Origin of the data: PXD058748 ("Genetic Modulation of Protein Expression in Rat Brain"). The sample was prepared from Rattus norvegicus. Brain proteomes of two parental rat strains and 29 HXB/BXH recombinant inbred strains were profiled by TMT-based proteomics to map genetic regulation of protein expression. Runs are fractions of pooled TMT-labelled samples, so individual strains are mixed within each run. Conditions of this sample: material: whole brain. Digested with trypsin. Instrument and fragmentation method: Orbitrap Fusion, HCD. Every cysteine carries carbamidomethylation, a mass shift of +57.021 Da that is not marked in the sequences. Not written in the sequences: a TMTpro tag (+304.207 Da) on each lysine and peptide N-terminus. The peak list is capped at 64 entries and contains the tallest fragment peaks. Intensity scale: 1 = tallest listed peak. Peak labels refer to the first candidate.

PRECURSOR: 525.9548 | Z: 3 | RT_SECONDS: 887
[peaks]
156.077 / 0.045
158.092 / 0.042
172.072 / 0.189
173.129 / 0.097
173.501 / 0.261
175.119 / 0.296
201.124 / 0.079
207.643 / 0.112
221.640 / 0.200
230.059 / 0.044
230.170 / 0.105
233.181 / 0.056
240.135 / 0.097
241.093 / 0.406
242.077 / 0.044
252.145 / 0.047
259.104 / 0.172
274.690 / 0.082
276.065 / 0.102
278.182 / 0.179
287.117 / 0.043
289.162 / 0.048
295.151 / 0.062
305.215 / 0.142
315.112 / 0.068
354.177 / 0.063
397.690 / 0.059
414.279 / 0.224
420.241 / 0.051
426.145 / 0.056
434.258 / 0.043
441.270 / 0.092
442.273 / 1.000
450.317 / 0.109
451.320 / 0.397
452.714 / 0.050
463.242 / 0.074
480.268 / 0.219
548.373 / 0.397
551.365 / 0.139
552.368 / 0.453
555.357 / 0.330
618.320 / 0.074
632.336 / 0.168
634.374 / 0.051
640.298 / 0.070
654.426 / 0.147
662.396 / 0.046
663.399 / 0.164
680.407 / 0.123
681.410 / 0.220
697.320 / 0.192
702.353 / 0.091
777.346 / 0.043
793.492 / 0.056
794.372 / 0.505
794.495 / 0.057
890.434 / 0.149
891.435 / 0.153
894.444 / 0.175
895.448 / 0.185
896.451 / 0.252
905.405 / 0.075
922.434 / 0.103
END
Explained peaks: 442.273 b1, 794.372 y7, 555.357 b2, 175.119 y1, 414.279 a1, 480.268 y4, 221.640 b1++, 697.320 y6, 278.182 b2++, 654.426 b3, 305.215 tag ion, 922.434 y8, 905.405 y8-NH3, 463.242 y4-NH3, 640.298 y5, 315.112 internal PGC, 295.151 y2-NH3, 397.690 y7++, 777.346 y7-NH3, 158.092 y1-NH3
Sequence: HIVQPGCPAHR [99%]
Modified residues: only the fixed ones; Protein's organism: Rattus norvegicus; Order taken from the database: P8-H10